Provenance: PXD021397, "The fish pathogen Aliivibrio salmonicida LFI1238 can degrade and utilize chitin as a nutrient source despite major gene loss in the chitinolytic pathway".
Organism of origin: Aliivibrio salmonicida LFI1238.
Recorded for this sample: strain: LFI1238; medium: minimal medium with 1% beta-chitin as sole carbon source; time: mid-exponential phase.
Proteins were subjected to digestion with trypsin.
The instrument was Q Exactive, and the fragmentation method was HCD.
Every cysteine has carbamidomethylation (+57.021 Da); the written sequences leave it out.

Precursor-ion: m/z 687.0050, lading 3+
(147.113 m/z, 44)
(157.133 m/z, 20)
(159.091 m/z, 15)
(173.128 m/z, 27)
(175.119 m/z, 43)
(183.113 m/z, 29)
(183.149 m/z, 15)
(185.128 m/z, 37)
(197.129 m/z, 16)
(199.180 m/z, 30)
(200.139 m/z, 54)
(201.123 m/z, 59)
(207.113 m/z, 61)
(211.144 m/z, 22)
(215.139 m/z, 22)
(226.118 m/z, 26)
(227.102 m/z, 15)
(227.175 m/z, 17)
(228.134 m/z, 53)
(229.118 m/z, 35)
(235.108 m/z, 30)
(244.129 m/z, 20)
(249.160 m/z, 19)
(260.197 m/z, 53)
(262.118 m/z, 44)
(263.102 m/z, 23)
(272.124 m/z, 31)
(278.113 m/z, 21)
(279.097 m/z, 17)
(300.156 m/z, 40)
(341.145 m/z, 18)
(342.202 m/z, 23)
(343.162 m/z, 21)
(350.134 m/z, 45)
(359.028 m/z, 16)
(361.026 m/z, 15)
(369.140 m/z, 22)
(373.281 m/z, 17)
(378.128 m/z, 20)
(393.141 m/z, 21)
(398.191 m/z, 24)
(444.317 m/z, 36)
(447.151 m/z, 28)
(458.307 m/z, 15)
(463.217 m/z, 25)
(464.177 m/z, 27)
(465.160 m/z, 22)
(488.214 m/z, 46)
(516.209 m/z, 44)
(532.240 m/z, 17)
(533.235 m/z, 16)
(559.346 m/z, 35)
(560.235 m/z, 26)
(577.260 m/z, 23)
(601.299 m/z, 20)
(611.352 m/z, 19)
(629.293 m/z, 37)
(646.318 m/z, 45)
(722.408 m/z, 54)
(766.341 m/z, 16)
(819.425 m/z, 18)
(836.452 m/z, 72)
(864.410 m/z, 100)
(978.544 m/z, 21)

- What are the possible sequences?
    N(+0.98)GVFNISFDDLNYDALIK, probability 98%

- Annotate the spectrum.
  - 836.45: y7
- 722.41: y6
- 260.20: y2
- 350.13: internal-SFD
- 646.32: b6
- 147.11: y1
- 516.21: b5-NH3
- 300.16: internal-DAL
- 629.29: b6-NH3
- 444.32: y4
- 559.35: y5
- 272.12: b3
- 464.18: internal-NYDA
- 463.22: internal-ISFD
- 465.16: internal-SFDD
- 343.16: internal-DLN
- 393.14: internal-NYD
- 244.13: a3
- 378.13: internal-FDD
- 819.43: y7-NH3
- 373.28: y3
- 533.24: b5

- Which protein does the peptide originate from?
  Lipoprotein (VSAL_I2040, B6EHR3), residues 273 to 290.

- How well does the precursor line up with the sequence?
  -0.7 ppm, based on a calculated m/z of 687.0055.